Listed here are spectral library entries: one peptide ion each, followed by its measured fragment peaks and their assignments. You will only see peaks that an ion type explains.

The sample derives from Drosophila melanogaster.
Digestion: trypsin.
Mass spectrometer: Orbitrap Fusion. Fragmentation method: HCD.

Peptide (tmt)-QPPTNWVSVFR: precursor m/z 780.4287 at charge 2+
```
120.081|0.068 "immonium F"
158.092|0.030 "y1-NH3"
159.091|0.090 "immonium W"
175.118|0.146 "y1"
230.169|1.000 "tag ion"
305.160|0.060 "y2-NH3"
313.149|0.034 "int. PTN"
330.233|0.470 "a1"
358.227|0.576 "b1"
410.202|0.049 "int. PPTN"
455.280|0.029 "b2"
508.286|0.053 "y4"
596.281|0.062 "int. PPTNW"
601.818|0.096 "y10++"
602.319|0.098 "y10++ 13C"
607.353|0.048 "y5"
695.350|0.057 "int. PPTNWV"
767.423|0.099 "b5"
793.434|0.044 "y6"
907.476|0.033 "y7"
908.479|0.037 "y7 13C"
953.501|0.042 "b6"
1008.524|0.058 "y8"
1105.574|0.112 "y9"
1185.605|0.073 "y10-NH3"
1186.606|0.075 "y10-NH3 13C"
1202.628|0.489 "y10"
1203.630|0.525 "y10 13C"
```
Estimated confidence: firm, 99%

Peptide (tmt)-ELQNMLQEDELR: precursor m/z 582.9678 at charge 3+
```
158.092|0.059 "y1-NH3"
175.119|0.196 "y1"
227.066|0.016 "int. ED-H2O"
230.170|0.119 "tag ion"
240.098|0.011 "int. QE-H2O"
242.150|0.034 "int. LQ"
245.077|0.061 "int. ED"
258.108|0.013 "int. QE"
271.176|0.046 "y2-NH3"
288.203|0.212 "y2"
331.218|0.065 "a1"
355.125|0.017 "int. QED-H2O"
356.109|0.044 "int. EDE-H2O"
359.213|0.196 "b1"
373.135|0.011 "int. QED"
374.119|0.022 "int. EDE"
386.185|0.044 "y6-H2O++"
399.235|0.028 "y3-H2O"
417.245|0.188 "y3"
444.302|0.062 "a2"
454.286|0.029 "b2-H2O"
472.297|0.289 "b2"
502.178|0.018 "int. QEDE"
515.246|0.019 "y4-NH3"
532.273|0.148 "y4"
572.361|0.056 "a3"
600.355|0.522 "b3"
643.305|0.043 "y5-H2O"
661.315|0.244 "y5"
686.404|0.143 "a4"
697.372|0.040 "b4-NH3"
714.398|1.000 "b4"
771.364|0.109 "y6-H2O"
772.346|0.168 "y6-NH3"
789.374|0.450 "y6"
817.444|0.097 "a5"
828.412|0.017 "b5-NH3"
845.439|0.235 "b5"
902.458|0.271 "y7"
958.524|0.029 "b6"
1033.499|0.027 "y8"
1147.542|0.015 "y9"
```
Estimated confidence: firm, 99%

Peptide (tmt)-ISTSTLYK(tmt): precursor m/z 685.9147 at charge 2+
```
136.076|0.030 "immonium Y"
230.170|1.000 "tag ion"
315.259|0.189 "a1"
343.254|0.208 "b1"
376.275|0.631 "y1"
402.291|0.020 "a2"
430.285|0.094 "b2"
503.338|0.028 "a3"
513.322|0.019 "b3-H2O"
531.333|0.066 "b3"
539.338|0.187 "y2"
590.370|0.020 "a4"
600.355|0.024 "b4-H2O"
618.365|0.074 "b4"
652.422|0.095 "y3"
676.913|0.027 "parent-H2O++"
691.418|0.048 "a5"
701.401|0.056 "b5-H2O"
719.413|0.148 "b5"
753.469|0.071 "y4"
804.503|0.034 "a6"
814.486|0.049 "b6-H2O"
832.497|0.127 "b6"
840.503|0.081 "y5"
941.549|0.070 "y6"
967.566|0.024 "a7"
995.560|0.074 "b7"
1010.577|0.031 "y7-H2O"
1028.582|0.266 "y7"
```
Estimated confidence: good, 90%

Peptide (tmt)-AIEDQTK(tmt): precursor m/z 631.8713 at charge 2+
```
230.170|1.000 "tag ion"
243.134|0.014 "int. IE"
244.093|0.011 "int. DQ"
273.213|0.283 "a1"
301.208|0.636 "b1"
358.162|0.011 "int. IED"
376.276|0.299 "y1"
386.297|0.136 "a2"
414.292|0.270 "b2"
459.314|0.015 "y2-H2O"
477.325|0.209 "y2"
515.340|0.060 "a3"
543.336|0.231 "b3"
587.374|0.043 "y3-H2O"
588.357|0.111 "y3-NH3"
605.384|0.464 "y3"
622.868|0.079 "parent-H2O++"
658.363|0.619 "b4"
702.401|0.013 "y4-H2O"
703.382|0.012 "y4-NH3"
720.411|0.180 "y4"
758.427|0.043 "a5"
786.422|0.134 "b5"
831.444|0.027 "y5-H2O"
849.454|0.175 "y5"
859.475|0.022 "a6"
869.459|0.012 "b6-H2O"
887.470|0.063 "b6"
962.539|0.152 "y6"
```
Estimated confidence: firm, 99%

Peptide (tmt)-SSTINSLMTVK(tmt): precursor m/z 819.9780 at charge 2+
```
230.169|1.000 "tag ion"
289.206|0.062 "a1"
317.201|0.136 "b1"
376.238|0.047 "a2"
376.274|0.519 "y1"
404.233|0.089 "b2"
475.342|0.140 "y2"
477.286|0.066 "a3"
505.280|0.251 "b3"
576.390|0.173 "y3"
590.369|0.086 "a4"
600.354|0.042 "b4-H2O"
618.364|0.161 "b4"
707.430|0.175 "y4"
732.407|0.178 "b5"
801.427|0.058 "b6-H2O"
810.973|0.058 "parent-H2O++"
904.528|0.052 "a7"
907.546|0.082 "y6"
914.514|0.050 "b7-H2O"
932.522|0.169 "b7"
1021.588|0.122 "y7"
1063.563|0.135 "b8"
1134.670|0.044 "y8"
1146.599|0.046 "b9-H2O"
1164.610|0.080 "b9"
1245.668|0.045 "b10-H2O"
1263.676|0.045 "b10"
1322.750|0.035 "y10"
```
Estimated confidence: firm, 99%